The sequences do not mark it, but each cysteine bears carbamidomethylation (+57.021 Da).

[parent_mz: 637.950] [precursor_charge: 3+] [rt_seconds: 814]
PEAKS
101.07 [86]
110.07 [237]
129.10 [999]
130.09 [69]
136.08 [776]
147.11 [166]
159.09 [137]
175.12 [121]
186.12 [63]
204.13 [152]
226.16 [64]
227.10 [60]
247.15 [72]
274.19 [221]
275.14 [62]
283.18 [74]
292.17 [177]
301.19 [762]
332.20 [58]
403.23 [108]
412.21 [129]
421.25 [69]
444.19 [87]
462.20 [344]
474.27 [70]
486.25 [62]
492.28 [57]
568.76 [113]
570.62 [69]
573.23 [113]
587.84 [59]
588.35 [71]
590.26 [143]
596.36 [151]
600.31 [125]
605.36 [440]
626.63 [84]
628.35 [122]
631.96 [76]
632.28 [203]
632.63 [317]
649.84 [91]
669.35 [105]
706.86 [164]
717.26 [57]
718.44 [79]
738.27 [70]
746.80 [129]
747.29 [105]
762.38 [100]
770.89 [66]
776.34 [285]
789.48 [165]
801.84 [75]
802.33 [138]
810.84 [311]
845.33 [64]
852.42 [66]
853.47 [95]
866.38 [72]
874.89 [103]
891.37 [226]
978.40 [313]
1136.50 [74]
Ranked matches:
1) YKKPECQSDWQ(deam)CPGK 0.99
PTMs: deamidation on Q11
Molecular formula: C82H122N22O27S2
Calculated mass: 1910.8291 Da
Bond coverage: 10 of 14
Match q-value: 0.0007
From protein: Antileukoproteinase (SLPI, P03973)
Protein's organism: Homo sapiens
Neutral mass: 1910.828 Da
Order not shown by the fragments: P4-Q7, Q11-C12
Peak identities: 129.10 y1-H2O; 136.08 Y immonium; 301.19 y3; 978.40 y8; 810.84 y13(2+); 776.34 y6; 891.37 y7; 292.17 b2; 147.11 y1; 204.13 y2; 590.26 y5; 802.33 y13-NH3(2+); 159.09 W immonium; 746.80 y12(2+); 573.23 y5-NH3; 568.76 b9(2+); 403.23 b3-NH3; 874.89 y14(2+); 444.19 y4-NH3; 101.07 Q immonium; 801.84 y13-H2O(2+); 1136.50 b9; 283.18 y3-H2O; 866.38 y14-NH3(2+); 738.27 y12-NH3(2+); 130.09 y1-NH3; 226.16 int. KP; 186.12 y2-H2O; 275.14 b2-NH3; 227.10 int. PE

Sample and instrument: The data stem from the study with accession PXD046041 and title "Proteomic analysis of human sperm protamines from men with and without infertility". Sample from Homo sapiens. Hypotonic sperm lysis, reduction/alkylation, HCl acid extraction and TCA precipitation of protamines; SDS-PAGE protamine 1/2 bands digested with trypsin, chymotrypsin or elastase; nanoLC C18 30 min gradient, Orbitrap Fusion Lumos data-dependent MS/MS. Experimental condition: material: sperm; extract: acid-extracted protamines, gel bands of protamine 1 and 2. The digest was prepared with trypsin. What were the spectra measured on? Orbitrap Fusion Lumos.